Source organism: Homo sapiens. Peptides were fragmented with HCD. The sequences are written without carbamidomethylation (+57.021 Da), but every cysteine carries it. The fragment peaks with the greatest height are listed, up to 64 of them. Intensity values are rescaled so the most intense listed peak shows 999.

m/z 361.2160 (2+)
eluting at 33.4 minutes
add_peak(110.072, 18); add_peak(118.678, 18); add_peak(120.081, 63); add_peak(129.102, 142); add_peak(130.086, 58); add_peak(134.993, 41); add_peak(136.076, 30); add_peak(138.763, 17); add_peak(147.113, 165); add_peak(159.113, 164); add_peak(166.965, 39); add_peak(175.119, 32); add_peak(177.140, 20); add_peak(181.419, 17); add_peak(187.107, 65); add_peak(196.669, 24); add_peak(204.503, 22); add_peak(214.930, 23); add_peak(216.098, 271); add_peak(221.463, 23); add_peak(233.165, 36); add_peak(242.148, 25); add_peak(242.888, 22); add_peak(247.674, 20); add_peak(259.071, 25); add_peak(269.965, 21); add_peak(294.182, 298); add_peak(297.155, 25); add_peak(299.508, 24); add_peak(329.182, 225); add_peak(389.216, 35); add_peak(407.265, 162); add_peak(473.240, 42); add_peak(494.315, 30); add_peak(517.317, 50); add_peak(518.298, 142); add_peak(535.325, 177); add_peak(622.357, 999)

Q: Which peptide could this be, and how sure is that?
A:
- VSQLFK: 99%

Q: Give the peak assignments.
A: Imm-F 120.081, y1-H2O 129.102, y1-NH3 130.086, y1 147.113, a2 159.113, b2 187.107, internal SQ 216.098, internal QL 242.148, y2 294.182, b3-H2O 297.155, internal SQL 329.182, internal QLF 389.216, y3 407.265, y4-H2O 517.317, y4-NH3 518.298, y4 535.325, y5 622.357

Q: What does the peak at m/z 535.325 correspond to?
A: m/z 535.325 is due to y4, that is, the last 4 residues (QLFK), charge 1+.

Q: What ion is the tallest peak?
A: m/z 622.357 is identified as y5, representing the last 5 residues (SQLFK), charge 1+.